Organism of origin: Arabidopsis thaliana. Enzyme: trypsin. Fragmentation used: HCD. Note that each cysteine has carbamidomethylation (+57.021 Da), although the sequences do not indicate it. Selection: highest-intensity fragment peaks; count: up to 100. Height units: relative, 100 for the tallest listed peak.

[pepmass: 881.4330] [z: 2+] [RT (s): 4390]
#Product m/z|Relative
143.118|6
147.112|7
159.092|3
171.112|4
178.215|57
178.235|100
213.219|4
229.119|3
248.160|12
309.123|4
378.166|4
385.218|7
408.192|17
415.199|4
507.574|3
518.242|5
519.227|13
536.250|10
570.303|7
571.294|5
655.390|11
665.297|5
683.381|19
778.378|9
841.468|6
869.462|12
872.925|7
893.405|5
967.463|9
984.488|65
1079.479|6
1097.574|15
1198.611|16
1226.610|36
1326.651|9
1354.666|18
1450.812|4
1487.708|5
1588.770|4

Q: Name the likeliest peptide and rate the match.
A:
1) RVEANIWDLEQCTK | 99%

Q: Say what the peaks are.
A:
b8: 984.488
b10: 1226.610
b6: 683.381
b11: 1354.666
y3: 408.192
b9: 1097.574
y4-NH3: 519.227
y2: 248.160
b7: 869.462
a6: 655.390
y4: 536.250
b8-NH3: 967.463
y6: 778.378
y1: 147.112
b3: 385.218
prec-NH3++: 872.925
b5: 570.303
y8: 1079.479
a7: 841.468
y7: 893.405
y5: 665.297
y4-H2O: 518.242
internal-IWD: 415.199
internal-VE: 229.119
W immonium: 159.092

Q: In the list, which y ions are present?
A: y1, y2, y3, y4, y5, y6, y7 and y8.